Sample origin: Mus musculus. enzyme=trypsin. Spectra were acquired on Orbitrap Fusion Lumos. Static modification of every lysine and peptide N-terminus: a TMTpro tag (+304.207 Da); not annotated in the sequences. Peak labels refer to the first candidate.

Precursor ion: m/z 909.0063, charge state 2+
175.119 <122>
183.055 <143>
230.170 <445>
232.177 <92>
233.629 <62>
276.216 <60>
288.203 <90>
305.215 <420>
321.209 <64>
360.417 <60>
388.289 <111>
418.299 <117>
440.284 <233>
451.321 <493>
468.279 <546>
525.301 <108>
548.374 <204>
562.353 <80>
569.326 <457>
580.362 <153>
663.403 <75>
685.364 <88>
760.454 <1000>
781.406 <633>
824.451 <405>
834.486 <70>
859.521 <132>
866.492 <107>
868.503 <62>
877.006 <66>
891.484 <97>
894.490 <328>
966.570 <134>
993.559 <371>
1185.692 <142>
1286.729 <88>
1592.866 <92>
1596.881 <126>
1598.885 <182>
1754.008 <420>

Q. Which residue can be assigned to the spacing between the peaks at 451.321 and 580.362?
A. Here the gap is 129.041, a match for glutamate (E) with its residue mass of 129.043.

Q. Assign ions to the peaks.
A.
m/z 305.215: tag ion
m/z 440.284: a1+
m/z 451.321: y1+
m/z 468.279: b1+
m/z 562.353: y2-H2O+
m/z 569.326: b2+
m/z 580.362: y2+
m/z 663.403: y3-CH4SO+
m/z 760.454: y4-CH4SO+
m/z 781.406: b4+
m/z 824.451: y4+
m/z 859.521: y5-CH4SO+
m/z 866.492: a5+
m/z 877.006: prec-CH4SO++
m/z 894.490: b5+
m/z 993.559: b6+

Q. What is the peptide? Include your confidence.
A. {"YTPDIVPM(+15.99)EK": "99%"}

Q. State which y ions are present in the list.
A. y1, y2 and y4.